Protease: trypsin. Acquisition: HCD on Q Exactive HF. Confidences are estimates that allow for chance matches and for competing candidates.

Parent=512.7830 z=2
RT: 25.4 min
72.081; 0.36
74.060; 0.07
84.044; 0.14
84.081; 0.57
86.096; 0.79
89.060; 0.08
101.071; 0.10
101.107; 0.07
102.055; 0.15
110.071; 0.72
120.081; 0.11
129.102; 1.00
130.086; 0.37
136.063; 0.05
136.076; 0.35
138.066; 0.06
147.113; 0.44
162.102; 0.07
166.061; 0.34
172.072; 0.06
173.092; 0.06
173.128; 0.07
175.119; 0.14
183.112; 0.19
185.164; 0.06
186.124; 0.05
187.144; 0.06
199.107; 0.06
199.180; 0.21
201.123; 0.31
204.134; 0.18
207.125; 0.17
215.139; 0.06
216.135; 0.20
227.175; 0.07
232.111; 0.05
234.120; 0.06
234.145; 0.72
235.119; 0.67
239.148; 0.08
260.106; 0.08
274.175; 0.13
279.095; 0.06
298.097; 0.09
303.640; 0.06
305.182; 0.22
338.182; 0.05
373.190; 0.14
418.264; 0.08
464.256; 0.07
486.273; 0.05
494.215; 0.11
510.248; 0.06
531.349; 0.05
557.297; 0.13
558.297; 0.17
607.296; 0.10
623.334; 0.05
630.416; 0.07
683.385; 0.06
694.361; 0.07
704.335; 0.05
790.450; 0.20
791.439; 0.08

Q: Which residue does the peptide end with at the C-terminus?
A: K, lysine.

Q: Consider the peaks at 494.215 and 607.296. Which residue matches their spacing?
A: The match is leucine or isoleucine (L/I): gap 113.081, residue mass 113.084.

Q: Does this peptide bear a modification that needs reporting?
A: Yes. Modification(s): carbamidomethylation on C3.

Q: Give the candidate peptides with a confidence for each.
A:
1) PHC[+57.0215]VLLASK | very high, 99%

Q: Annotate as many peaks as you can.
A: 147.113 = y1, 234.145 = y2, 305.182 = y3, 418.264 = y4, 531.349 = y5, 630.416 = y6, 790.450 = y7, 464.256 = y8²⁺, 235.119 = b2, 494.215 = b4, 607.296 = b5, 129.102 = y1-H2O, 130.086 = y1-NH3, 216.135 = y2-H2O, 201.123 = y4-NH3²⁺, 207.125 = a2, 199.180 = internal-LL-CO, 227.175 = internal-LL, 232.111 = internal-C[+57.0215]V-CO, 260.106 = internal-C[+57.0215]V, 298.097 = internal-HC[+57.0215], 373.190 = internal-C[+57.0215]VL, 486.273 = internal-C[+57.0215]VLL, 510.248 = internal-HC[+57.0215]VL, 72.081 = imm V, 84.081 = imm K-NH3, 86.096 = imm L/I, 101.107 = imm K, 110.071 = imm H

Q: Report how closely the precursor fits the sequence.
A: The theoretical value, m/z 512.7840, yields a relative error of -2.0 ppm.

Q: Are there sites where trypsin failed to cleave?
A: Count: 0.

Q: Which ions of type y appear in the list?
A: y1, y2, y3, y4, y5, y6, y7 and y8.